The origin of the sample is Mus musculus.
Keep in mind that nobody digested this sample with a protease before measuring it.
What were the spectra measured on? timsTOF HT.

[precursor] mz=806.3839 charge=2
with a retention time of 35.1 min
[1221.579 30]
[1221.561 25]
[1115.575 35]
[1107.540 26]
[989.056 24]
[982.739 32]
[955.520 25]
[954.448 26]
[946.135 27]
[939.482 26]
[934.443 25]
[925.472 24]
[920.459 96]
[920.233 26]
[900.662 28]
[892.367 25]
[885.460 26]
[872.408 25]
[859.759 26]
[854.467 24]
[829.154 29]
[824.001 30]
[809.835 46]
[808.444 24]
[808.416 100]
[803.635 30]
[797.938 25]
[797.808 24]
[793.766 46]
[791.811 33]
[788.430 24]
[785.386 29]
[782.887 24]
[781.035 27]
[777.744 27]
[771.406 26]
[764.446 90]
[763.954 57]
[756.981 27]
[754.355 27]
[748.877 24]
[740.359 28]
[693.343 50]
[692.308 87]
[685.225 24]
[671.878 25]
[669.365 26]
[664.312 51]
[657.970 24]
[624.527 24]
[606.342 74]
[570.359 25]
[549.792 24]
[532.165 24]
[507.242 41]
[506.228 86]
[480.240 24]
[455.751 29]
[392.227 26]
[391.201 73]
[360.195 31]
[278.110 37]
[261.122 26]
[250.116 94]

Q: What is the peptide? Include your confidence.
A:
#1 NYIDWINSVM[Oxidation]ARN (confidence 0.99)

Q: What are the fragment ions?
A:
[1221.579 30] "none"
[1221.561 25] "y_10+"
[1115.575 35] "none"
[1107.540 26] "none"
[989.056 24] "none"
[982.739 32] "none"
[955.520 25] "none"
[954.448 26] "none"
[946.135 27] "none"
[939.482 26] "none"
[934.443 25] "none"
[925.472 24] "none"
[920.459 96] "y_8+"
[920.233 26] "none"
[900.662 28] "none"
[892.367 25] "none"
[885.460 26] "none"
[872.408 25] "none"
[859.759 26] "none"
[854.467 24] "none"
[829.154 29] "none"
[824.001 30] "none"
[809.835 46] "none"
[808.444 24] "none"
[808.416 100] "none"
[803.635 30] "none"
[797.938 25] "none"
[797.808 24] "none"
[793.766 46] "none"
[791.811 33] "none"
[788.430 24] "none"
[785.386 29] "none"
[782.887 24] "none"
[781.035 27] "none"
[777.744 27] "none"
[771.406 26] "none"
[764.446 90] "none"
[763.954 57] "none"
[756.981 27] "none"
[754.355 27] "none"
[748.877 24] "none"
[740.359 28] "b_12++"
[693.343 50] "y_6+"
[692.308 87] "b_5+"
[685.225 24] "none"
[671.878 25] "none"
[669.365 26] "none"
[664.312 51] "a_5+"
[657.970 24] "none"
[624.527 24] "none"
[606.342 74] "none"
[570.359 25] "none"
[549.792 24] "none"
[532.165 24] "none"
[507.242 41] "y_4+"
[506.228 86] "b_4+"
[480.240 24] "none"
[455.751 29] "none"
[392.227 26] "none"
[391.201 73] "b_3+"
[360.195 31] "y_3+"
[278.110 37] "b_2+"
[261.122 26] "none"
[250.116 94] "a_2+"

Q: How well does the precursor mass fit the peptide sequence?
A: A theoretical m/z of 806.3828 puts the error at +1.3 ppm.